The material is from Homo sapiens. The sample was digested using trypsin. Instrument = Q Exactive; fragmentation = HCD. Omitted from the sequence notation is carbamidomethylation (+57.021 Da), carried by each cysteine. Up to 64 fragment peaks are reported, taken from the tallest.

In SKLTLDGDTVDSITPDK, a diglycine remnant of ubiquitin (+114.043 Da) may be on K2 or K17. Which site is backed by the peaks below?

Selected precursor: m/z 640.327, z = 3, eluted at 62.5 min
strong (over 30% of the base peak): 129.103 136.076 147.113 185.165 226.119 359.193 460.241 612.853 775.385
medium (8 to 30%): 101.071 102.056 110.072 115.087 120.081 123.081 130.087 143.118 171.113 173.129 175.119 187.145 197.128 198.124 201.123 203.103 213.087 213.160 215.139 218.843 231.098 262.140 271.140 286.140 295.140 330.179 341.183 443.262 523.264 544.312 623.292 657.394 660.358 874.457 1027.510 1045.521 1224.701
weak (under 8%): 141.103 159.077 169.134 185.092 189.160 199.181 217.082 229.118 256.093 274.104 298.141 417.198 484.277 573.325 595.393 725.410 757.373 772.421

There is a fit between y(1) at 147.113, y(3) at 359.193 and y(7) at 775.385 and K2, and none between y(1) at 147.113, y(3) at 359.193 and y(7) at 775.385 and K17. Modification site K2, peptide SK(gg)LTLDGDTVDSITPDK.

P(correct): 99%
Explained peaks:
147.113,y(1)
262.140,y(2)
359.193,y(3)
460.241,y(4)
573.325,y(5)
660.358,y(6)
775.385,y(7)
874.457,y(8)
330.179,b(2)
443.262,b(3)
544.312,b(4)
657.394,b(5)
772.421,b(6)
1045.521,b(9)
523.264,b(9)^2
129.103,y(1)-H2O
130.087,y(1)-NH3
341.183,y(3)-H2O
757.373,y(7)-H2O
1027.510,b(9)-H2O
256.093,internal GDT-H2O
274.104,internal GDT
286.140,internal LDG
417.198,internal DSIT